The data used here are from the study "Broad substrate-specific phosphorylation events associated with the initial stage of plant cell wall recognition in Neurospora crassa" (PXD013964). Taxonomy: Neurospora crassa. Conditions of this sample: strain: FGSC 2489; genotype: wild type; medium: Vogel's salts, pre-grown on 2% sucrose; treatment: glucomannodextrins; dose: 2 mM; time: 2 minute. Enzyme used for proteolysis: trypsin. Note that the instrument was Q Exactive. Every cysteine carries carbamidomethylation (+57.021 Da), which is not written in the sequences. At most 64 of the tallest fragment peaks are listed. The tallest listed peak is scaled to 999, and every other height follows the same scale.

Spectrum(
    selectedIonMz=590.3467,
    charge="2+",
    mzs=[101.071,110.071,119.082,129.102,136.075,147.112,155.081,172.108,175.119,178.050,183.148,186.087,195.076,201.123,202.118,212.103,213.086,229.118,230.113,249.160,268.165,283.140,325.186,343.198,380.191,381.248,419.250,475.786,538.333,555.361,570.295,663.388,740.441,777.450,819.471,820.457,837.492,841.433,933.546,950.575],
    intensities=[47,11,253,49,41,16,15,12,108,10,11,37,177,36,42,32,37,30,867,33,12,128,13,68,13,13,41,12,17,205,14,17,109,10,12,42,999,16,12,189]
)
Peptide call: TQLPGQPVALR - 0.99
Modified residues: none; Formula: C52H90N16O15; Precursor error: +1.4 ppm; Bonds covered: 5 of 10; Species: Neurospora crassa
Fragment annotation:
imm Q: 101.071
PG internal: 155.081
y1: 175.119
GQ internal: 186.087
a2: 202.118
b2-H2O: 212.103
b2-NH3: 213.086
b2: 230.113
LPG internal: 268.165
PGQ internal: 283.140
b3-H2O: 325.186
b3: 343.198
PGQP internal: 380.191
PVAL internal: 381.248
y8++: 419.250
y5-NH3: 538.333
y5: 555.361
y7: 740.441
y8: 837.492
y9-NH3: 933.546
y9: 950.575